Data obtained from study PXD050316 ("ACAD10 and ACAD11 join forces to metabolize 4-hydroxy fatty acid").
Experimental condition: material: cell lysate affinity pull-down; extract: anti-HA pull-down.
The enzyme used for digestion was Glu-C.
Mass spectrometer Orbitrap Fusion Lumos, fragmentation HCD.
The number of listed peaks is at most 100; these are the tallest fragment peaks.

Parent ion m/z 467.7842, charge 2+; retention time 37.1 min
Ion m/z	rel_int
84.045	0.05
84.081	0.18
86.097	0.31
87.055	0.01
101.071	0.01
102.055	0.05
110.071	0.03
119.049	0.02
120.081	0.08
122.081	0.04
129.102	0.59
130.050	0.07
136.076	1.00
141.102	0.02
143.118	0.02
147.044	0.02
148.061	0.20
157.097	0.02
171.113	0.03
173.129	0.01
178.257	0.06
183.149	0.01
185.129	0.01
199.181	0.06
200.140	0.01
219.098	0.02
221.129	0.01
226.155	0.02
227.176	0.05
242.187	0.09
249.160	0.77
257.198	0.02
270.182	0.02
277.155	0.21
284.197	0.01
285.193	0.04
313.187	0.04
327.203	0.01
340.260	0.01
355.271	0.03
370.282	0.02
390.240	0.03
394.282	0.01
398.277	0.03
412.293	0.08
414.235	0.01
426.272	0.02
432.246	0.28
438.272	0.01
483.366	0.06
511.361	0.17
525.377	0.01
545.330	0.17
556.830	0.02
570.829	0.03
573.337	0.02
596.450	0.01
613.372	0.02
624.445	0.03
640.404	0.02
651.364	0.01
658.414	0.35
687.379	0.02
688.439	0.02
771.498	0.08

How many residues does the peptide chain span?
The peptide is 8 residues long.

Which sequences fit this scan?
YLLLKGVE
Est. probability: 0.99
Alternative assignments: nothing close

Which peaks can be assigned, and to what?
84.045 → imm. E-H2O
84.081 → imm. K-NH3
86.097 → imm. L/I
102.055 → imm. E
129.102 → internal-GV-CO
130.050 → y1-H2O
136.076 → imm. Y
148.061 → y1
157.097 → internal-GV
199.181 → internal-LL-CO
227.176 → internal-LL
242.187 → internal-LK
249.160 → a2
277.155 → b2
285.193 → internal-KGV
340.260 → internal-LLL
355.271 → internal-LLK
390.240 → b3
398.277 → internal-LKGV
412.293 → internal-LLKG
414.235 → y4-H2O
432.246 → y4
545.330 → y5
640.404 → y6-H2O
658.414 → y6
688.439 → b6
771.498 → y7

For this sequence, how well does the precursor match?
The calculated m/z equals 467.7840; accordingly, the error equals +0.4 ppm.